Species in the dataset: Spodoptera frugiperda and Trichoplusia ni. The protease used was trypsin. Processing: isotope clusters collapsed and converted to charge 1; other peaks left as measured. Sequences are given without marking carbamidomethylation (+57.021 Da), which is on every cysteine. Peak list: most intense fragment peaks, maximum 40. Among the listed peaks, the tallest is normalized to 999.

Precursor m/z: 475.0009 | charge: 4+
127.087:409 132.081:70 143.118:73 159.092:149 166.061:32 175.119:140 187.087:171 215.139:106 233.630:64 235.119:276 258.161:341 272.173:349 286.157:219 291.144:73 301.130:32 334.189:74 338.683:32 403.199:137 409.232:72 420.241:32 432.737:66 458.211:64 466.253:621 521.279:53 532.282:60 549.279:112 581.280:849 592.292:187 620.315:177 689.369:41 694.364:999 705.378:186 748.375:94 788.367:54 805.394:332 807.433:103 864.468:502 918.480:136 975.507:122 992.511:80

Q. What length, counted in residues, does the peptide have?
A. Its length is 17 residues.

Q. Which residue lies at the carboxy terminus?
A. Arginine, written R.

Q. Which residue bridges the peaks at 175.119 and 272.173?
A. Taking the difference yields 97.054, in agreement with proline (P), residue mass 97.053.

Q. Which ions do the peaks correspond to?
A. y1+ at 175.119 | y2+ at 272.173 | y3+ at 409.232 | y4+ at 466.253 | y4++ at 233.630 | y5+ at 581.280 | y5++ at 291.144 | y6+ at 694.364 | y8+ at 864.468 | y8++ at 432.737 | y10++ at 532.282 | y13++ at 689.369 | b2+ at 286.157 | y6-H2O++ at 338.683 | y9-NH3+ at 975.507 | a2+ at 258.161 | internal PH at 235.119 | internal PHV at 334.189 | internal PHVSQ at 549.279 | internal PHVSQA at 620.315 | W immonium at 159.092

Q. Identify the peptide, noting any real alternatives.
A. VWPHVSQAQGLLDGHPR - 99%

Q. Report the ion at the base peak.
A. Peak m/z 694.364 -> y6+: the last 6 residues (LDGHPR), charge 1+.

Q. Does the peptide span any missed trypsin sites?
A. No, none.

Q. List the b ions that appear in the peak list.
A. b2.

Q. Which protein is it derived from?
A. Oxysterol-binding protein 1 isoform X1 (LOC113496964, A0A7E5VVM3, Trichoplusia ni), residues 366 to 382.